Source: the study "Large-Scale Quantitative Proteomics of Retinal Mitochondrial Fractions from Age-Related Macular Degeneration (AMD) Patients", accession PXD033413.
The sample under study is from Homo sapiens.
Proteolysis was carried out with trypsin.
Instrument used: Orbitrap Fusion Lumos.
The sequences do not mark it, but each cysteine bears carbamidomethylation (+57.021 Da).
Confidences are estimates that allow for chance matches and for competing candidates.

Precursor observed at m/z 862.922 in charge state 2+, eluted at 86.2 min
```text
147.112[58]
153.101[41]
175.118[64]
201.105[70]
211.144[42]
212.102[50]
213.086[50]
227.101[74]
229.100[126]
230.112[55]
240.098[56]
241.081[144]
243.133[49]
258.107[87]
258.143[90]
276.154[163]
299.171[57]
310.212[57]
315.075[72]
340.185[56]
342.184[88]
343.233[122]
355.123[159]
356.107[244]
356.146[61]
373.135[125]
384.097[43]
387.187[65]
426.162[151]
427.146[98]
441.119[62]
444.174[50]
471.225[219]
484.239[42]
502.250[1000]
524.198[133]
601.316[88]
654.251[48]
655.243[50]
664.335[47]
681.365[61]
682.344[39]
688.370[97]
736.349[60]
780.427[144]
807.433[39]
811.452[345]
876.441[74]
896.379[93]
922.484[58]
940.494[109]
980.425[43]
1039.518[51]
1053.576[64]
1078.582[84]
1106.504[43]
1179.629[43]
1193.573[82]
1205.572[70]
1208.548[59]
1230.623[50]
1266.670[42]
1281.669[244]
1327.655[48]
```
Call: QEDAPMIEPLVPEEK
Certainty: almost certain
Other candidates: n/a
Elemental formula: C75H121N17O27S; Matched intensity: 75%; Cleavages seen: 10 of 14; Order taken from the database: Q1-E2, P5-M6, P9-L10, P12-E13
Fragment annotation:
mz,ion
502.250,y4
811.452,y7
1281.669,y11
356.107,b3-NH3
471.225,PMIE internal
276.154,y2
355.123,b3-H2O
426.162,b4-H2O
241.081,b2-NH3
524.198,b5-NH3
229.100,PM internal
373.135,b3
940.494,y8
427.146,b4-NH3
896.379,b8-H2O
258.143,y2-H2O
601.316,y5
342.184,PMI internal
258.107,b2
227.101,EP internal
1205.572,b11-H2O
201.105,PM-CO internal
387.187,y3-H2O
1053.576,y9
356.146,PEE internal
681.365,PMIEPL internal
922.484,y8-H2O
147.112,y1
310.212,PLV internal
340.185,IEP internal
240.098,b2-H2O
230.112,a2
444.174,b4
243.133,IE internal
654.251,b6-H2O
1106.504,b10-H2O
484.239,y4-H2O
211.144,PL internal